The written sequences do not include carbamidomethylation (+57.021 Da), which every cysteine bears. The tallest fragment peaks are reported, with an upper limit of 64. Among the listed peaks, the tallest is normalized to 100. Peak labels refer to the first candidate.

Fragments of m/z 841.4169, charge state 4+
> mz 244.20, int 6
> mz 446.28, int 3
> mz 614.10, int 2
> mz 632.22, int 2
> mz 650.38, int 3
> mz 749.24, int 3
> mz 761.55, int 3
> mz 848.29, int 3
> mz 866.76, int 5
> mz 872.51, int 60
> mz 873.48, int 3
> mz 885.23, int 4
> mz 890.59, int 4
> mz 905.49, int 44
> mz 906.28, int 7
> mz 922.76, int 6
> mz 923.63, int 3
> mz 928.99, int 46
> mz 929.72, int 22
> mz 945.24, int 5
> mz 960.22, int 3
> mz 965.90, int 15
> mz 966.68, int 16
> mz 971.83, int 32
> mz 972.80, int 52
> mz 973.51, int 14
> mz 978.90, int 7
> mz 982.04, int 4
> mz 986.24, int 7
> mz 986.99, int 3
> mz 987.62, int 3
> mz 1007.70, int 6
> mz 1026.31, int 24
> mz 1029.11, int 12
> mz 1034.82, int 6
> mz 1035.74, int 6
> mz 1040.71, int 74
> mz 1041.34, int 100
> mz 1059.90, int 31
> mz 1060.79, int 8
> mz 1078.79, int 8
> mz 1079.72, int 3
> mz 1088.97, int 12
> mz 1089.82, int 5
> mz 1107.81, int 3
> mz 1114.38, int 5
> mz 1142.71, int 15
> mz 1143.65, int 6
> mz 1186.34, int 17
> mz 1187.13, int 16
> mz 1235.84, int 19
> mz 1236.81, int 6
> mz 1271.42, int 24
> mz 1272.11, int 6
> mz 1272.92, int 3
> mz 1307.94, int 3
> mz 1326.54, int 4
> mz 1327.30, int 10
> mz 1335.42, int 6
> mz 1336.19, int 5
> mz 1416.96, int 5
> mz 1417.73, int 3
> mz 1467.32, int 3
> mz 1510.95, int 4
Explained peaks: y2 +PK (244.20), y17²⁺ (982.04), y19²⁺ +GH (1078.79), y20²⁺ +G (1107.81), y25²⁺ (1307.94), y25³⁺ (872.51), y26³⁺ +V (905.49), y27³⁺ +A (928.99), y28³⁺ +Q (971.83), y29³⁺ +Y (1026.31), y30³⁺ +T (1059.90), y31³⁺ +S (1088.97), b6 (650.38), b30³⁺ (1040.71), y28-H2O³⁺ or y28-NH3³⁺ (965.90), y23²⁺ or y11 (1235.84)
Ranked matches: {"VSTYQAVSGAGQGGHDELIEQTTNHPKPTDPK": "90%"}
PTMs: none
Elemental formula: C143H224N42O52
Matched intensity: 45%
Bond coverage: 11 of 31
Protein: Aspartate-semialdehyde dehydrogenase (asd, Q6MQI2)
Neutral mass: 3361.638 Da
Order not shown by the fragments: S8-Q12, G14-H15, D16-D30, P31-K32

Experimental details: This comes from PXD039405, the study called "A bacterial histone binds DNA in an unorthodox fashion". Sample conditions: organism: Bdellovibrio bacteriovorus; material: cells; extract: sucrose gradient top fraction (soluble cytosolic proteins); method: LTQ Orbitrap Velos, CID, 120 min stepped gradient. For digestion, trypsin was used. Fragmentation: CID. Expect fragment mass errors of up to 0.5 m/z.